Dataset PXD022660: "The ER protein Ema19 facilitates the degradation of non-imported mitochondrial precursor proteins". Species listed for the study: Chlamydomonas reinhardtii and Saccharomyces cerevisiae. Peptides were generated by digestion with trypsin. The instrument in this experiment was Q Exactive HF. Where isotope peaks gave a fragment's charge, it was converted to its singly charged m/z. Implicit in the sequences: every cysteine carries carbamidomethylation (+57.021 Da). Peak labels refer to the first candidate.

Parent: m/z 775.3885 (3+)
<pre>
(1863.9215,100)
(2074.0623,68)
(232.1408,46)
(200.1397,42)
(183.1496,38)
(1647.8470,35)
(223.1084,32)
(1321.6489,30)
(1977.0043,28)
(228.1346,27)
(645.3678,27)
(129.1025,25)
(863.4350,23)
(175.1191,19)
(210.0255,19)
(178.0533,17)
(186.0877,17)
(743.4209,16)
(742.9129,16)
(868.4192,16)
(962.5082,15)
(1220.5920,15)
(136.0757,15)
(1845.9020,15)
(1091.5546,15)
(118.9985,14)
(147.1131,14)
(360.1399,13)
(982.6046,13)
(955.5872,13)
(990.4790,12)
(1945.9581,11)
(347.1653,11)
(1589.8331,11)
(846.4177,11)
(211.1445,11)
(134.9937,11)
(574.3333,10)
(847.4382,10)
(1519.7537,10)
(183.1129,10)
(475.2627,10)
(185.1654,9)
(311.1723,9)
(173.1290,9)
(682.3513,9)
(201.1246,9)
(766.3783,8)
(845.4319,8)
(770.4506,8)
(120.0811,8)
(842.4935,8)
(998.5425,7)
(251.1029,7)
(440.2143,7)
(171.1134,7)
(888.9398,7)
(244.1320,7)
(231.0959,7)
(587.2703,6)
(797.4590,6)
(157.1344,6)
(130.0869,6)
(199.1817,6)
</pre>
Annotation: 147.1131 [y1 +K], 682.3513 [y5], 1647.8470 [y14], 888.9398 [y15²⁺ +E], 1863.9215 [y16 +S], 1977.0043 [y17 +I], 2074.0623 [y18 +P], 251.1029 [b2 +SY], 129.1025 [y1-H2O], 130.0869 [y1-NH3], 1845.9020 [y16-H2O], 223.1084 [a2], 136.0757 [immonium Y]
Ranked matches:
* SYPISEGPERANELVESYRK	fairly high, 90%
Elemental formula: C101H158N28O35
Calculated mass: 2323.1444 Da
Share of listed intensity explained: 34%
Bond coverage: 7 of 19
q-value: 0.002
From protein: V-type proton ATPase catalytic subunit A (VMA1, P17255)
Neutral mass: 2323.144 Da
Order not fixed by the main ion series: S1-Y2, G7-V15, E16-R19